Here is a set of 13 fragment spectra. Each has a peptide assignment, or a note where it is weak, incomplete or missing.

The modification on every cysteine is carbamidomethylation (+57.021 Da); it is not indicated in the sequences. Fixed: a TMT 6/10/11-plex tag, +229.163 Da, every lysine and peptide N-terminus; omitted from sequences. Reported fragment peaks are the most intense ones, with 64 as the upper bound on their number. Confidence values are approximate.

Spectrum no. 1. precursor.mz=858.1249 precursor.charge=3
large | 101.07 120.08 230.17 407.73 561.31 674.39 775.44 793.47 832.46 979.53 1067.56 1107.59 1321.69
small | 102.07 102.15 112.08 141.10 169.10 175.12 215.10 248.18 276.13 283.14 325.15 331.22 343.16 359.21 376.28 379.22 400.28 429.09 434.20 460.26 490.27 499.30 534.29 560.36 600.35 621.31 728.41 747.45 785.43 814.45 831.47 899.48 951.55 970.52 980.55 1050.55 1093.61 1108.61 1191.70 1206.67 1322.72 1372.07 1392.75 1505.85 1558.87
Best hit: TETITGFQVDAIPANGQTPVQR
ID confidence: very high
Modifications: only the fixed ones
Matched intensity: 74%
Bonds covered: 19 of 21
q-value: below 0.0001
Protein's organism: Rattus norvegicus
Precursor neutral mass: 2571.353 Da
Order not shown by the fragments: P19-Q21
Assignments: y1 (175.12) | y4 (499.30) | y5 (600.35) | y6 (728.41) | y7 (785.43) | y8 (899.48) | y9 (970.52) | y10 (1067.56) | y10^2 (534.29) | b1 (331.22) | b2 (460.26) | b3 (561.31) | b4 (674.39) | b5 (775.44) | b6 (832.46) | b7 (979.53) | b8 (1107.59) | b9 (1206.67) | b10 (1321.69) | b11 (1392.75) | y10-NH3 (1050.55) | b6-H2O (814.45) | a5 (747.45) | int PA-CO (141.10) | int PA (169.10) | int VD (215.10) | int FQ (276.13) | int PAN (283.14) | int QVD (343.16) | int TGFQ (434.20) | immonium Q (101.07) | immonium F (120.08) | cleaved tag (230.17)

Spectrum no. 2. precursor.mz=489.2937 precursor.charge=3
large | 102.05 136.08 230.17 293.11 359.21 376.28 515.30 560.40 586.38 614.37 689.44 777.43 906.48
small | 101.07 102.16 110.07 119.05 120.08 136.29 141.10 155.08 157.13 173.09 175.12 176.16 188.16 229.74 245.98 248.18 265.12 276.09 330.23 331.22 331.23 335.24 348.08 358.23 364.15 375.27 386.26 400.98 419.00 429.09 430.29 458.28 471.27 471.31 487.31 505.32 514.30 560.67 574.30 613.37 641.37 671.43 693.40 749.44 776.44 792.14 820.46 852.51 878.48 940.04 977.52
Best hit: EVGVYEALK
ID confidence: very high
Modifications: only the fixed ones
Matched intensity: 84%
Bonds covered: 8 of 8
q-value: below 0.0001
Protein's organism: Rattus norvegicus
Precursor neutral mass: 1464.859 Da
Order not shown by the fragments: none
Assignments: y1 (376.28) | y3 (560.40) | y4 (689.44) | y5 (852.51) | b1 (359.21) | b2 (458.28) | b3 (515.30) | b4 (614.37) | b5 (777.43) | b6 (906.48) | b7 (977.52) | y4-H2O (671.43) | a1 (331.22) | a2 (430.29) | a3 (487.31) | a4 (586.38) | a5 (749.44) | a6 (878.48) | int YE-CO (265.12) | int YE (293.11) | int YEA (364.15) | immonium E (102.05) | immonium Y (136.08) | cleaved tag (230.17)

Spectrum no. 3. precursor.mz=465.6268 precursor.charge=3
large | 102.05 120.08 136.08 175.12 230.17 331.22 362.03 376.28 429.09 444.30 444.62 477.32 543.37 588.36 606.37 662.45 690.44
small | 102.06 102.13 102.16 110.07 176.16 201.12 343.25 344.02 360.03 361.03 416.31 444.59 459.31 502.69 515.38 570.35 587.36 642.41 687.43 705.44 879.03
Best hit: TIVFVETK
ID confidence: low
Other candidates: TLVFVETK [low]
Leucine and isoleucine cannot be told apart here.
Precursor neutral mass: 1393.859 Da
Assignments for the first candidate: y1 (376.28) | y2 (477.32) | y3 (606.37) | y4 (705.44) | b1 (331.22) | b2 (444.30) | b3 (543.37) | b4 (690.44) | y2-H2O (459.31) | y3-H2O (588.36) | y4-H2O (687.43) | a2 (416.31) | a3 (515.38) | a4 (662.45) | immonium E (102.05) | immonium F (120.08) | cleaved tag (230.17)

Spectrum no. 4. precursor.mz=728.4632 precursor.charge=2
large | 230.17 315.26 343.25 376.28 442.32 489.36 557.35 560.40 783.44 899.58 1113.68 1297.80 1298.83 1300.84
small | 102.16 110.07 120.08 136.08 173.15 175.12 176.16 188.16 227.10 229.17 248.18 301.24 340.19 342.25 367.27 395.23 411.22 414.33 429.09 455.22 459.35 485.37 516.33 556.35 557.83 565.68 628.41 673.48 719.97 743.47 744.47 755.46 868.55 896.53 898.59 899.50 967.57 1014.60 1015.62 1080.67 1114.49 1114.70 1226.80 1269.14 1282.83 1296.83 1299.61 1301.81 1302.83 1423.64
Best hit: IVDPEIALK
ID confidence: very high
Modifications: only the fixed ones
Matched intensity: 70%
Bonds covered: 7 of 8
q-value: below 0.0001
Precursor neutral mass: 1454.912 Da
Order not shown by the fragments: P4-E5
Assignments: y1 (376.28) | y2 (489.36) | y3 (560.40) | y4 (673.48) | y6 (899.58) | y7 (1014.60) | y8 (1113.68) | b1 (343.25) | b2 (442.32) | b3 (557.35) | b5 (783.44) | b6 (896.53) | b7 (967.57) | a1 (315.26) | a2 (414.33) | int PE (227.10) | int PEI (340.19) | int PEIA (411.22) | int DPEI (455.22) | cleaved tag (230.17)

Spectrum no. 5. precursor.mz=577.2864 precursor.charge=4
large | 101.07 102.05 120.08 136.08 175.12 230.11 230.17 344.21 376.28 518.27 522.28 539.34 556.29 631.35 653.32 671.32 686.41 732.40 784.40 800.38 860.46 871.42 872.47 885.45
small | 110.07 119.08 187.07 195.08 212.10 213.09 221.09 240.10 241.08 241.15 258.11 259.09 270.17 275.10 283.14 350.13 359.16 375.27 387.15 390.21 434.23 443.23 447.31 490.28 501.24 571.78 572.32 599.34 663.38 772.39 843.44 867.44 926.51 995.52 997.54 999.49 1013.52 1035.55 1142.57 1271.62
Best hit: NPDDITQEEYGEFYK
ID confidence: very high
Modifications: only the fixed ones
Matched intensity: 72%
Bonds covered: 10 of 14
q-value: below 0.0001
Precursor neutral mass: 2305.116 Da
Order not shown by the fragments: P2-D3, Q7-E9, G11-E12
Assignments: y1 (376.28) | y2 (539.34) | y2^2 (270.17) | y3 (686.41) | y5 (872.47) | y6^2 (518.27) | b1 (344.21) | b3 (556.29) | b4 (671.32) | b5 (784.40) | b6 (885.45) | b6-H2O (867.44) | int GE (187.07) | int TQ-H2O (212.10) | int PD (213.09) | int YG (221.09) | int TQ (230.11) | int QE-H2O (240.10) | int EE-H2O (241.08) | int QE (258.11) | int EE (259.09) | int EYG (350.13) | int TQE (359.16) | int QEE (387.15) | immonium Q (101.07) | immonium E (102.05) | immonium F (120.08) | immonium Y (136.08) | cleaved tag (230.17)

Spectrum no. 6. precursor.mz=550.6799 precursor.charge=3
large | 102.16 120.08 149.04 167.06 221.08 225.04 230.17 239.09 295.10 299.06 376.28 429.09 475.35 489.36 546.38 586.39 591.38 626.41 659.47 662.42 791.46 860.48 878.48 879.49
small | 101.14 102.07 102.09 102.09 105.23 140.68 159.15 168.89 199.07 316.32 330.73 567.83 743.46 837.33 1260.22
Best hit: LFTAESLIGLK
ID confidence: very high
Modifications: only the fixed ones
Matched intensity: 46%
Bonds covered: 8 of 10
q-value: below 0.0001
Protein's organism: Rattus norvegicus
Precursor neutral mass: 1649.018 Da
Order not shown by the fragments: L1-T3
Assignments: y1 (376.28) | y2 (489.36) | y3 (546.38) | y4 (659.47) | b3 (591.38) | b4 (662.42) | b5 (791.46) | b6 (878.48) | b6-H2O (860.48) | immonium F (120.08) | cleaved tag (230.17)

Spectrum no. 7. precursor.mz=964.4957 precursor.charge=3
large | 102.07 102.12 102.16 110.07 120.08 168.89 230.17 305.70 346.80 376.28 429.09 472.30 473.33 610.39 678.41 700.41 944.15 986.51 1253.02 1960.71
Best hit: IEIDNGDELTADFLYDEVHPK
ID confidence: high
Modifications: only the fixed ones
Matched intensity: 61%
Bonds covered: 6 of 20
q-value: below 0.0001
Protein's organism: Rattus norvegicus
Precursor neutral mass: 2890.465 Da
Order not shown by the fragments: I1-E2, I3-D4, N5-D7, E8-V18
Assignments: y1 (376.28) | y2 (473.33) | y3 (610.39) | y3^2 (305.70) | b2 (472.30) | b4 (700.41) | b7 (986.51) | immonium H (110.07) | immonium F (120.08) | cleaved tag (230.17)

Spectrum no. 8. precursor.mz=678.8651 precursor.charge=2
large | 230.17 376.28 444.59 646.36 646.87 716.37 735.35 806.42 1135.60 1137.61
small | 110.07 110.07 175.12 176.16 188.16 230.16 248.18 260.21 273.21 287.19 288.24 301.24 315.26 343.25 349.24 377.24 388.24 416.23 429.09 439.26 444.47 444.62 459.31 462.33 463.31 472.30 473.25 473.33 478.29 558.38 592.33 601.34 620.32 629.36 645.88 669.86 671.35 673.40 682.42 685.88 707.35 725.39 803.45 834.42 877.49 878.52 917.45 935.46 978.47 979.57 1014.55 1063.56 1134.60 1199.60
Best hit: GEGFDVM[Oxidation]K
ID confidence: high
Modifications: oxidation on M7
Matched intensity: 54%
Bonds covered: 7 of 7
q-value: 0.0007
Protein's organism: Rattus norvegicus
Precursor neutral mass: 1355.716 Da
Order not shown by the fragments: none
Assignments: y1 (376.28) | b1 (287.19) | b2 (416.23) | b3 (473.25) | b4 (620.32) | b5 (735.35) | b6 (834.42) | y2-CH4SO (459.31) | y3-CH4SO (558.38) | y4-CH4SO (673.40) | y6-CH4SO (877.49) | b7-CH4SO (917.45) | a2 (388.24) | a4 (592.33) | a5 (707.35) | a6 (806.42) | parent-CH4SO^2 (646.87) | parent-H2O^2 (669.86) | cleaved tag (230.17)

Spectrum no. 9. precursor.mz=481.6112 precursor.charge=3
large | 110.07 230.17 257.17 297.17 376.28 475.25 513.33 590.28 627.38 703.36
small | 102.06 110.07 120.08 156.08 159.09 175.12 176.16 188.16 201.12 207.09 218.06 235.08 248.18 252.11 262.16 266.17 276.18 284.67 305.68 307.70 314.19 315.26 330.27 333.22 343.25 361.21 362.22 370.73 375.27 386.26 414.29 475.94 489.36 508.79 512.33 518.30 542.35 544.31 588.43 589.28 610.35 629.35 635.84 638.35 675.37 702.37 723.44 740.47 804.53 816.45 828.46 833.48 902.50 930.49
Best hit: MNDILNHK
ID confidence: very high
Modifications: only the fixed ones
Matched intensity: 77%
Bonds covered: 7 of 7
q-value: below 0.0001
Protein's organism: Rattus norvegicus
Precursor neutral mass: 1441.812 Da
Order not shown by the fragments: none
Assignments: y1 (376.28) | y2 (513.33) | y2^2 (257.17) | y3 (627.38) | y3^2 (314.19) | y4 (740.47) | y4^2 (370.73) | b1 (361.21) | b2 (475.25) | b3 (590.28) | b4 (703.36) | b5 (816.45) | b6 (930.49) | y3-NH3 (610.35) | y3-NH3^2 (305.68) | y4-NH3 (723.44) | y4-NH3^2 (362.22) | a1 (333.22) | a4 (675.37) | a6 (902.50) | parent-NH3^3 (475.94) | int NH (252.11) | immonium H (110.07) | cleaved tag (230.17)

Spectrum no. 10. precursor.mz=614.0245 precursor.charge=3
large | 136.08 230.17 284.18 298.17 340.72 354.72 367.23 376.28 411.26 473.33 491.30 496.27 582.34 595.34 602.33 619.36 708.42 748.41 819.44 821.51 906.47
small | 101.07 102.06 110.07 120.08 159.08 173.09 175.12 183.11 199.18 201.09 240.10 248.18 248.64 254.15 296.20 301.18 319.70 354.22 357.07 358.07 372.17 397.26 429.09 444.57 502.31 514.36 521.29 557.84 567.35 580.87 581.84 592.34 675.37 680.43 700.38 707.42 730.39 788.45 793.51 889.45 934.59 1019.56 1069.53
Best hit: HEVLLISAEQDK
ID confidence: very high
Modifications: only the fixed ones
Matched intensity: 78%
Bonds covered: 11 of 11
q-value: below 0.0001
Protein's organism: Rattus norvegicus
Precursor neutral mass: 1839.052 Da
Order not shown by the fragments: none
Assignments: y1 (376.28) | y2 (491.30) | y3 (619.36) | y4 (748.41) | y5 (819.44) | y6 (906.47) | y7 (1019.56) | b1 (367.23) | b2 (496.27) | b2^2 (248.64) | b3 (595.34) | b3^2 (298.17) | b4 (708.42) | b4^2 (354.72) | b5 (821.51) | b5^2 (411.26) | b6 (934.59) | y3-NH3 (602.33) | y3-H2O^2 (301.18) | y4-H2O (730.39) | y6-NH3 (889.45) | b7-H2O^2 (502.31) | a3 (567.35) | a4 (680.43) | a5 (793.51) | int SA (159.08) | int AE-CO (173.09) | int AE (201.09) | immonium Q (101.07) | immonium E (102.06) | immonium H (110.07) | cleaved tag (230.17)

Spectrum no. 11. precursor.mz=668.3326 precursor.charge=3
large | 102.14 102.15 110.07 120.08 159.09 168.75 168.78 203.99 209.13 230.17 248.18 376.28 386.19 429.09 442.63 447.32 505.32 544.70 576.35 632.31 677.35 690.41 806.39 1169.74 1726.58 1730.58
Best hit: FNADEFEDMVAEK
ID confidence: high
Modifications: only the fixed ones
Matched intensity: 46%
Bonds covered: 5 of 12
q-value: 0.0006
Precursor neutral mass: 2001.976 Da
Order not shown by the fragments: F1-D4, F6-V10
Assignments: y1 (376.28) | y2 (505.32) | y3 (576.35) | b4 (677.35) | b5 (806.39) | immonium F (120.08) | cleaved tag (230.17)

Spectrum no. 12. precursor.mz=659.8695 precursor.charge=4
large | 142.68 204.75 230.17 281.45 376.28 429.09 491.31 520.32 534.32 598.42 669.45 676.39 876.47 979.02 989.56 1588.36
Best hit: IAIAALEVLEEEHLAENADK
ID confidence: high
Modifications: only the fixed ones
Matched intensity: 60%
Bonds covered: 7 of 19
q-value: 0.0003
Protein's organism: Rattus norvegicus
Precursor neutral mass: 2635.449 Da
Order not shown by the fragments: I1-A4, L6-H13, A15-E16, N17-A18
Assignments: y1 (376.28) | y2 (491.31) | y4 (676.39) | y6 (876.47) | y7 (989.56) | b4 (598.42) | b5 (669.45) | cleaved tag (230.17)

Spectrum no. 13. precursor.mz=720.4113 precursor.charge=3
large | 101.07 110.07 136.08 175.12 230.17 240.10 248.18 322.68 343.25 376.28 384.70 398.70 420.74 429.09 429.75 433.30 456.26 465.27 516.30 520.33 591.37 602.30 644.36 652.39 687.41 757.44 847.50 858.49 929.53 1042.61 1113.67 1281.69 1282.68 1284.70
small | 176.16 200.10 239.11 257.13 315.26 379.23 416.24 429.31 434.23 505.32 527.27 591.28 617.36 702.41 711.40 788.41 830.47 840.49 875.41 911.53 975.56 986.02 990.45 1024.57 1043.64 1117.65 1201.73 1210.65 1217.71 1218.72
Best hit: QSAQLTALAAQQQASGK
ID confidence: very high
Modifications: only the fixed ones
Matched intensity: 44%
Bonds covered: 11 of 16
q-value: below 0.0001
Protein's organism: Rattus norvegicus
Precursor neutral mass: 2158.212 Da
Order not shown by the fragments: Q1-A3, A9-Q11
Assignments: y1 (376.28) | y2 (433.30) | y3 (520.33) | y4 (591.37) | y6 (847.50) | b3 (516.30) | b4 (644.36) | b5 (757.44) | b6 (858.49) | b7 (929.53) | b8 (1042.61) | y5-NH3 (702.41) | y6-NH3 (830.47) | y11-NH3 (1284.70) | b6-H2O (840.49) | immonium Q (101.07) | cleaved tag (230.17)

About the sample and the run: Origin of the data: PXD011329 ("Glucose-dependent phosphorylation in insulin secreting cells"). Organism of origin: Rattus norvegicus. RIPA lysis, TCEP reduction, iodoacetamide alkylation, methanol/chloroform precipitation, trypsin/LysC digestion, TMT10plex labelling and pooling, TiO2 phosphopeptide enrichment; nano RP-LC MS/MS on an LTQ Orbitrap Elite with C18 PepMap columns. Proteins were cut into peptides with trypsin. Analysis was carried out on LTQ Orbitrap Elite.